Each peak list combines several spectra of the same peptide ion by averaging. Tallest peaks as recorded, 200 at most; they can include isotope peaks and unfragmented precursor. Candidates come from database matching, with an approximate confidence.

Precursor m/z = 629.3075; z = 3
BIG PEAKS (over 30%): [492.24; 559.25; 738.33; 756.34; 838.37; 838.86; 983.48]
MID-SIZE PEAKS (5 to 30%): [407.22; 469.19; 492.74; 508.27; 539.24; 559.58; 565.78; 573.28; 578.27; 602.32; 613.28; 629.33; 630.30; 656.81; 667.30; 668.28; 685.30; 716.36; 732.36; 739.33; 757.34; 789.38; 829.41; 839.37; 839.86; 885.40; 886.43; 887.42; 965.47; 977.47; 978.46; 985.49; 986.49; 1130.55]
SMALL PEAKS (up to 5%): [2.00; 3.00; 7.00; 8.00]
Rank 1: QEVEAQAFPGPSHTPYK (prob. 0.99)
Formula: C85H124N22O27
Order not shown by the fragments: Q1-Q6, S12-H13, P15-K17
Interpreted peaks: y3 407.22; y4 508.27; y6 732.36; y7 829.41; y8 886.43; y9 983.48; y9++ 492.24; y10 1130.55; y10++ 565.78; b6 685.30; b7 756.34; y9-H2O 965.47; y12-NH3++ 656.81; b4-NH3 469.19; b5-H2O 539.24; b6-H2O 667.30; b6-NH3 668.28; b7-H2O 738.33; b8-H2O 885.40; y9++ iso1 492.74; b7-H2O iso1 739.33; b7 iso1 757.34; y8 iso1 887.42

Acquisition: Taxonomy: Zea mays. Peptides were fragmented with CID.